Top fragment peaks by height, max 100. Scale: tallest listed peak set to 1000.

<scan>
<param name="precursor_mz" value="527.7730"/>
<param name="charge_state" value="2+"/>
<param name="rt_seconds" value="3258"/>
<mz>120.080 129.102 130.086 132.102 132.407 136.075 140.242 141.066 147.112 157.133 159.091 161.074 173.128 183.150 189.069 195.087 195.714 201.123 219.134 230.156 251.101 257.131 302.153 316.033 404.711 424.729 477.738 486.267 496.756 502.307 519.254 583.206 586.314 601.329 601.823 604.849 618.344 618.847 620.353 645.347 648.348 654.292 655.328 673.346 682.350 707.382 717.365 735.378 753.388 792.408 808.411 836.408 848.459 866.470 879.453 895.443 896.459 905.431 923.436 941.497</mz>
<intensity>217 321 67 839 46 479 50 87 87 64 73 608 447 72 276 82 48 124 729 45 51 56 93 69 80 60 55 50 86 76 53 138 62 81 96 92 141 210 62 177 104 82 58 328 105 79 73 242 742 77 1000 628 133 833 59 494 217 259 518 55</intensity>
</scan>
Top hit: GMLARGSYSI
Probability: 99%
Molecular formula: C45H75N13O14S; Bonds covered: 7 of 9; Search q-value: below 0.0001; From protein: Rho GDP-dissociation inhibitor 1 (ARHGDIA, P52565); Residues: 168-177; Protein's organism: Homo sapiens; Precursor neutral mass: 1053.531 Da
Assigned peaks: 132.102 [y1] | 219.134 [y2] | 682.350 [y6] | 753.388 [y7] | 866.470 [y8] | 189.069 [b2] | 302.153 [b3] | 586.314 [b6] | 673.346 [b7] | 836.408 [b8] | 923.436 [b9] | 201.123 [y2-H2O] | 735.378 [y7-H2O] | 848.459 [y8-H2O] | 424.729 [y8-H2O++] | 655.328 [b7-H2O] | 905.431 [b9-H2O] | 161.074 [a2] | 645.347 [a7] | 808.411 [a8] | 895.443 [a9] | 519.254 [p-NH3++] | 251.101 [int SY] | 136.075 [imm. Y]

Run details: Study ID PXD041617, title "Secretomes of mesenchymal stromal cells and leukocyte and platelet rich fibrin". The biological source of the sample is Homo sapiens. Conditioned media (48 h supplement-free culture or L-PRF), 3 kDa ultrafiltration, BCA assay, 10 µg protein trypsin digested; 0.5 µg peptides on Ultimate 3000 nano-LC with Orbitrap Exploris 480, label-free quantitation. Sample details: material: L-PRF conditioned medium; extract: conditioned medium, 3 kDa ultrafiltration. Digestion: trypsin. The fragments were produced by HCD.